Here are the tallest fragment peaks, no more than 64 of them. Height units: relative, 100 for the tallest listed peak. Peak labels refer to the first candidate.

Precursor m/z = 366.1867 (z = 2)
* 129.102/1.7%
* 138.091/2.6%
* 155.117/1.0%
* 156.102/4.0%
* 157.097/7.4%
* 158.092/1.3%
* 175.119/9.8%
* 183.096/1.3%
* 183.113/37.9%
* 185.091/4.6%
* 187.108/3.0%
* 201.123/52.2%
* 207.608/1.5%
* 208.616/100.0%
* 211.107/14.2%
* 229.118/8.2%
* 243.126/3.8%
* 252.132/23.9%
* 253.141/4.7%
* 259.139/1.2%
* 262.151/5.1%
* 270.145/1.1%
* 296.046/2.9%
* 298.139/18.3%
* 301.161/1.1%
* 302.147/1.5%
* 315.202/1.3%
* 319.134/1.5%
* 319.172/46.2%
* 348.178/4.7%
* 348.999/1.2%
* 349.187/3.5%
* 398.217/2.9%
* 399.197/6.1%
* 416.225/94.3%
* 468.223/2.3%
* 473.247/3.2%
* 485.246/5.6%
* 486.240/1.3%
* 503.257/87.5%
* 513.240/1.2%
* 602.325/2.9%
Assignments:
157.097	SP-CO internal
158.092	y1-NH3
175.119	y1
185.091	SP internal
187.108	VS internal
201.123	a2
208.616	y4++
211.107	b2-H2O
229.118	b2
243.126	y5-H2O++
252.132	y5++
262.151	y2
298.139	b3-H2O
301.161	y3-H2O
302.147	y3-NH3
319.172	y3
398.217	y4-H2O
399.197	y4-NH3
416.225	y4
485.246	y5-H2O
503.257	y5
602.325	y6
ID: EVSPGSR (99%)
Theoretical neutral mass: 730.3610 Da | Precursor neutral mass: 730.359 Da | Order not shown by the fragments: none

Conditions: Organism of origin: Homo sapiens. Proteins were proteolysed with trypsin. Fragmentation | HCD.